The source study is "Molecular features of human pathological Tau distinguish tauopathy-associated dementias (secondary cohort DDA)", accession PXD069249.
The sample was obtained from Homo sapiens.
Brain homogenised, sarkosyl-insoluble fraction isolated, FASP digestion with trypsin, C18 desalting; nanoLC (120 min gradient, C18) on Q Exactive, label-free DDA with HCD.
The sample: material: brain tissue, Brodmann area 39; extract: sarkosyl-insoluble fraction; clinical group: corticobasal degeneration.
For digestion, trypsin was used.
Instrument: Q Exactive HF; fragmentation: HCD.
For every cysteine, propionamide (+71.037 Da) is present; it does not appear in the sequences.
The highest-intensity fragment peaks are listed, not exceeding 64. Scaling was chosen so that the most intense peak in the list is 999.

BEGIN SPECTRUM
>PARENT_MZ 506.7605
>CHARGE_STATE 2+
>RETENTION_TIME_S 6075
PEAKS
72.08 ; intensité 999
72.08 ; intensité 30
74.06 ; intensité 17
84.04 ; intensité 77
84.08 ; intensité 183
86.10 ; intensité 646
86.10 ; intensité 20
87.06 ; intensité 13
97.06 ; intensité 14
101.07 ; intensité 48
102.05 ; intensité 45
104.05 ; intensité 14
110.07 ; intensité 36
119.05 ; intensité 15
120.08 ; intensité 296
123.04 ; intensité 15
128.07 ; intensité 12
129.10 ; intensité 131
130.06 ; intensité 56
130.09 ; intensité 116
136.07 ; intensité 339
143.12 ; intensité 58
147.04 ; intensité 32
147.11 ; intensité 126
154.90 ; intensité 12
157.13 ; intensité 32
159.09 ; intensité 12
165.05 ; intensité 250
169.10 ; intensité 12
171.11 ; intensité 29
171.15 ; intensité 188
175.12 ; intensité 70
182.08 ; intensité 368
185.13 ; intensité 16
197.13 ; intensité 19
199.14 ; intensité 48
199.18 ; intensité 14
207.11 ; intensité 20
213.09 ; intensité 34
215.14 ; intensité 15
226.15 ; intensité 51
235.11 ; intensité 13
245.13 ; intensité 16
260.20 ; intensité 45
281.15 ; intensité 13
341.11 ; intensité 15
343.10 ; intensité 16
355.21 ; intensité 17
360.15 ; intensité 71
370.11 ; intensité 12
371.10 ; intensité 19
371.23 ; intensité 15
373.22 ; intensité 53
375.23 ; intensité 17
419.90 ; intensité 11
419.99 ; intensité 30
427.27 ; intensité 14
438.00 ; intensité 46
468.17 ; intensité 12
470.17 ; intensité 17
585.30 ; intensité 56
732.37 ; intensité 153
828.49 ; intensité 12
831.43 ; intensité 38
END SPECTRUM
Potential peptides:
- KPFPDFVY, probability 95%
Error: -0.1 ppm
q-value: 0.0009
Observed mass: 1011.506 Da
Fragment matches: immonium V = 72.08, immonium K-NH3 = 84.08, immonium F = 120.08, immonium Y = 136.07, y1 = 182.08, internal PD = 213.09, b2 = 226.15, internal PF = 245.13, y2 = 281.15, b3-H2O = 355.21, internal FPD = 360.15, b3 = 373.22, b5 = 585.30, b6 = 732.37, b7 = 831.43